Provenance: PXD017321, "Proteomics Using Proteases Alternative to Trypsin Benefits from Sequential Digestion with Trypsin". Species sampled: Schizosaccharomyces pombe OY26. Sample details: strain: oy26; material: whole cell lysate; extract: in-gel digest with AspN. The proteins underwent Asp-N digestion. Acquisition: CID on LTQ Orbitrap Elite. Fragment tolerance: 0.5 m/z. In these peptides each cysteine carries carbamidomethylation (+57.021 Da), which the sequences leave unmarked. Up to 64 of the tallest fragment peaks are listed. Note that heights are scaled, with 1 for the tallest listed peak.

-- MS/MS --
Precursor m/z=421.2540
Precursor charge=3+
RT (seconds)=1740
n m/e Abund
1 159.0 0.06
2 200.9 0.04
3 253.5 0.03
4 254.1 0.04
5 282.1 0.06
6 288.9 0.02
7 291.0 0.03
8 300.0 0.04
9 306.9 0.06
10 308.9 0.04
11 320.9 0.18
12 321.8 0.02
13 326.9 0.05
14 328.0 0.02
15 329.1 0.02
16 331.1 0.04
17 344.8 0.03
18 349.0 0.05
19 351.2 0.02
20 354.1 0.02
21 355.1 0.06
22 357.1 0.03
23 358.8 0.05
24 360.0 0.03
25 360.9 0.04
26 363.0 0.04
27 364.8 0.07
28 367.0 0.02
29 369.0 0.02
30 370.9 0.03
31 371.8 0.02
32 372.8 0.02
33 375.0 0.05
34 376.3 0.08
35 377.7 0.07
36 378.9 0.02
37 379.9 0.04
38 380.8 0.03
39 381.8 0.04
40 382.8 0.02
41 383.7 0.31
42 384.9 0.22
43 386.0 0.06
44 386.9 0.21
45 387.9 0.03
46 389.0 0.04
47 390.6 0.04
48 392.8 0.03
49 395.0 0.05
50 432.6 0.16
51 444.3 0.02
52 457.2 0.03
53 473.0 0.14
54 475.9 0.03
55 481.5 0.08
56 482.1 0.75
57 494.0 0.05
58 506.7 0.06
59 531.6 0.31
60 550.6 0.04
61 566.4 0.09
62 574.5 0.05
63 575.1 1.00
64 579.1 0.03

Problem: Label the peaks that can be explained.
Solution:
- 432.6: y8²⁺
- 482.1: y9²⁺
- 531.6: y10²⁺
- 575.1: y11²⁺
- 383.7: y11³⁺
- 473.0: y9-H2O²⁺

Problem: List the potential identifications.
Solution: (+42.01)-ASVVTKKSKKSG
Confidence in the match: confident

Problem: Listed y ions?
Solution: y8, y9, y10 and y11.